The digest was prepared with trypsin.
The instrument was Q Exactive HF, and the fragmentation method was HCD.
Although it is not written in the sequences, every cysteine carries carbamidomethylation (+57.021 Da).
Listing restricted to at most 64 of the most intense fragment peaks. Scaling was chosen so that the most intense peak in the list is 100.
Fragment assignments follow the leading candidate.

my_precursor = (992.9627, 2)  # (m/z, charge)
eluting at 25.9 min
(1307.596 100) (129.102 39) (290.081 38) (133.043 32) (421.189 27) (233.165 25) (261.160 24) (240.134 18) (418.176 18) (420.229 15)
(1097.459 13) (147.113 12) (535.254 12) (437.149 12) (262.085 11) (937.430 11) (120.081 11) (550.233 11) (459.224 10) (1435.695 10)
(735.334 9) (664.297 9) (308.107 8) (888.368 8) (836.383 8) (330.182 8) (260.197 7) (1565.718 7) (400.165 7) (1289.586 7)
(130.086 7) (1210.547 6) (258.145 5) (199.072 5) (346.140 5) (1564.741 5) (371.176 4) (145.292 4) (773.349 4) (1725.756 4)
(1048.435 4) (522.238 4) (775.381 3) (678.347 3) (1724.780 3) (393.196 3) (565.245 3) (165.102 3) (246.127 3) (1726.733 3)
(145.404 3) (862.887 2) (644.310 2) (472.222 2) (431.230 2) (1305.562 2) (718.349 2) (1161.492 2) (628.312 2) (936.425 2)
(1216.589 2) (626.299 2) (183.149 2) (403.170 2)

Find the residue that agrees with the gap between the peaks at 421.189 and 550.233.
Measured gap 129.044 versus residue mass 129.043: a match to glutamate (E).

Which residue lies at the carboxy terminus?
Lysine, symbol K.

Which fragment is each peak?
m/z 1307.596: y11+
m/z 129.102: y1-H2O+
m/z 290.081: internal CE
m/z 133.043: imm C(cam)
m/z 421.189: b3+
m/z 233.165: a2+
m/z 261.160: b2+
m/z 240.134: internal EK-H2O
m/z 418.176: internal CEK
m/z 420.229: y3+
m/z 1097.459: y9+
m/z 147.113: y1+
m/z 535.254: y4+
m/z 437.149: internal FCE
m/z 262.085: internal CT
m/z 937.430: y8+
m/z 120.081: imm F
m/z 550.233: b4+
m/z 1435.695: y12+
m/z 735.334: y6+
m/z 664.297: y5+
m/z 308.107: internal FC
m/z 836.383: y7+
m/z 260.197: y2+
m/z 400.165: internal CEK-H2O
m/z 1289.586: y11-H2O+
m/z 130.086: y1-NH3+
m/z 1210.547: y10+
m/z 258.145: internal EK
m/z 1564.741: y13+
m/z 371.176: internal PLC
m/z 522.238: a4+
m/z 775.381: b6+
m/z 1724.780: y14+
m/z 393.196: a3+
m/z 565.245: internal FCEK
m/z 862.887: y14++
m/z 644.310: internal PLCTTA
m/z 472.222: internal PLCT
m/z 718.349: y12++
m/z 936.425: y15++

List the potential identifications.
IFCEKPLCTTAEDCLK
Probability: 99%

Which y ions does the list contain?
y1, y2, y3, y4, y5, y6, y7, y8, y9, y10, y11, y12, y13, y14 and y15.